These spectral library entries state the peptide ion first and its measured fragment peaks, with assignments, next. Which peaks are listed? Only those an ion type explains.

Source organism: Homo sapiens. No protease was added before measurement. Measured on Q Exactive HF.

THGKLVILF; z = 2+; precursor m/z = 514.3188
72.082 158 V immonium
86.097 999 L/I immonium
120.081 212 F immonium
166.087 261 y1
185.165 52 internal-LV-CO
195.088 74 internal-HG
199.181 97 internal-IL-CO
213.160 68 internal-LV
227.176 93 internal-IL
239.114 258 b2
279.171 236 y2
636.382 105 b6
749.464 260 b7
Probability correct: 0.95

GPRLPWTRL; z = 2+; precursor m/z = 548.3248
86.097 243 L/I immonium
127.087 45 a2
132.102 46 y1
155.081 35 b2
271.176 70 y2-NH3
294.156 138 b3-NH3
311.183 80 b3
372.222 23 y3-NH3
396.272 25 a4
407.240 35 b4-NH3
424.266 41 b4
482.777 40 b8 2+
539.812 25 precursor-NH3 2+
672.383 374 y5
679.399 38 a6
707.397 114 b6
785.465 187 y6
808.444 49 b7
1095.644 999 precursor
Probability correct: 0.99